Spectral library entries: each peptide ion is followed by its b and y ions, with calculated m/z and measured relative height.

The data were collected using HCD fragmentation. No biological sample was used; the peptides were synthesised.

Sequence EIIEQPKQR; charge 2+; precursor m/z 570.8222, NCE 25
175.119 13 y1
243.134 60 b2
303.178 7 y2
356.218 13 b3
393.217 20 y6^2+
449.759 100 y7^2+
485.261 13 b4
506.301 20 y8^2+
528.325 87 y4
613.319 7 b5
656.384 47 y5
785.426 73 y6
898.510 67 y7

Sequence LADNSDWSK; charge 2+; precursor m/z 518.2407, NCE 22
147.113 4 y1
185.128 56 b2
234.145 7 y2
300.155 9 b3
414.198 3 b4
420.224 5 y3
426.180 3 y7^2+
461.699 4 y8^2+
501.230 3 b5
535.251 5 y4
616.257 2 b6
622.283 10 y5
736.326 13 y6
802.337 1 b7
851.353 100 y7
922.390 38 y8

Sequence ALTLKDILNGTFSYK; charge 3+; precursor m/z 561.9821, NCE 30
147.113 18 y1
185.128 47 b2
286.176 13 b3
310.176 18 y2
397.208 29 y3
399.260 4 b4
544.277 38 y4
642.382 34 b6
643.343 65 y11^2+
645.324 19 y5
699.885 17 y12^2+
702.346 74 y6
750.409 76 y13^2+
755.466 66 b7
816.389 100 y7
868.550 13 b8
929.473 26 y8
1042.557 9 y9
1157.584 27 y10
1285.679 9 y11

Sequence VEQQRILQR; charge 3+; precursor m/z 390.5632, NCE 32
175.119 28 y1
229.118 5 b2
303.178 8 y2
343.227 3 y5^2+
407.256 9 y6^2+
416.262 15 y3
471.286 51 y7^2+
529.346 12 y4
535.807 100 y8^2+

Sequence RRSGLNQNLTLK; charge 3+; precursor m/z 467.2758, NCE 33
147.113 34 y1
260.197 12 y2
285.677 1 b5^2+
342.699 8 b6^2+
361.245 4 y3
406.728 24 b7^2+
463.749 100 b8^2+
520.291 30 b9^2+
570.815 44 b10^2+
588.372 2 y5
627.357 8 b11^2+
684.390 1 b6
812.449 1 b7
926.492 2 b8

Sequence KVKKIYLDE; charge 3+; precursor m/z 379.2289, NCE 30
148.060 100 y1
228.171 12 b2
263.087 23 y2
356.266 11 b3
380.758 19 b6^2+
437.300 25 b7^2+
484.361 5 b4
494.813 45 b8^2+
597.445 12 b5
760.508 16 b6
873.592 4 b7

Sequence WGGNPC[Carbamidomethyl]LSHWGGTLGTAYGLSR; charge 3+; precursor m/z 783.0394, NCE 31
175.119 7 y1
244.108 16 b2
262.151 5 y2
301.130 14 b3
415.172 14 b4
432.257 19 y4
666.357 18 y6
669.844 4 y13^2+
738.373 14 y14^2+
767.405 23 y7
781.889 15 y15^2+
824.426 64 y8
838.431 11 y16^2+
918.446 11 y17^2+
937.510 26 y9
966.973 100 y18^2+
1009.431 9 b9
1023.994 5 y19^2+
1038.558 6 y10
1052.505 17 y20^2+
1081.016 50 y21^2+
1095.579 15 y11
1152.601 71 y12
1338.680 49 y13
1475.739 14 y14
1562.771 14 y15

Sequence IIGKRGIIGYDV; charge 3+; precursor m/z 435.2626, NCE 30
118.086 95 y1
227.175 34 b2
233.113 39 y2
284.197 3 b3
313.211 3 b6^2+
369.753 7 b7^2+
412.292 23 b4
426.295 8 b8^2+
454.806 11 b9^2+
536.337 7 b10^2+
539.306 4 y10^2+
568.393 3 b5
593.851 100 b11^2+
595.848 4 y11^2+
625.414 35 b6
738.498 24 b7
851.583 6 b8
908.604 7 b9

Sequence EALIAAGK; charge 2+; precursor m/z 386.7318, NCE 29
147.113 8 y1
201.087 11 b2
204.134 34 y2
230.150 3 y5^2+
275.171 34 y3
286.692 2 y6^2+
314.171 2 b3
346.208 100 y4
459.293 43 y5
572.377 19 y6
643.414 3 y7